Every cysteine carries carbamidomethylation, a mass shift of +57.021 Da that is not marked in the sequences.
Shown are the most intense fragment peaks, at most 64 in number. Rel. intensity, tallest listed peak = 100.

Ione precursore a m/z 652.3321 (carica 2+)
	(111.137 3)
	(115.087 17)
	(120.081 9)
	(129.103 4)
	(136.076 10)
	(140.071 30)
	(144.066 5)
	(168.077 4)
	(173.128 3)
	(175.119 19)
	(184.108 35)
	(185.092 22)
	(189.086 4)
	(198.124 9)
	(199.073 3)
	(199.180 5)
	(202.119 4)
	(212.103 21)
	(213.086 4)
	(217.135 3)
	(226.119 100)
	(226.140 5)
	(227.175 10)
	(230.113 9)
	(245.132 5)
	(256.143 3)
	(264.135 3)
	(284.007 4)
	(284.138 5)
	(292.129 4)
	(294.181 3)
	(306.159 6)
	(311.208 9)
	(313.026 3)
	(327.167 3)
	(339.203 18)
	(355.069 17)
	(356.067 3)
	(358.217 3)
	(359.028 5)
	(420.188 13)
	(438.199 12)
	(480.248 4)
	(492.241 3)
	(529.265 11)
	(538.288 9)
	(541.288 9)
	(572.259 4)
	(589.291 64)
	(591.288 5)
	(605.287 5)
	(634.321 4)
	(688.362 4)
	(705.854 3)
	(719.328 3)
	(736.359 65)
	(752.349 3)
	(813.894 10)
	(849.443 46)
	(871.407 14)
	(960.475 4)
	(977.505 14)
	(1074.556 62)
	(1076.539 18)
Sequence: QTPQIFPWMR (high)
Mods: none | Elemental formula: C61H90N16O14S | Calculated monoisotopic mass: 1302.6543 Da | Organism: Homo sapiens | Measured neutral mass: 1302.650 Da | Stretches of unproven order: Q1-T2
Annotation: 120.081 = imm. F; 175.119 = y1; 198.124 = internal PQ-CO; 202.119 = a2; 212.103 = b2-H2O; 213.086 = b2-NH3; 226.119 = internal PQ; 230.113 = b2; 256.143 = internal PW-CO; 284.138 = internal PW; 306.159 = y2; 327.167 = b3; 339.203 = internal PQI; 438.199 = b4-NH3; 492.241 = y3; 529.265 = y8-NH3++; 572.259 = y4-NH3; 589.291 = y4; 719.328 = y5-NH3; 736.359 = y5; 849.443 = y6; 960.475 = y7-NH3; 977.505 = y7; 1074.556 = y8

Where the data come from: Species of origin: Homo sapiens. Spectra were acquired by HCD fragmentation.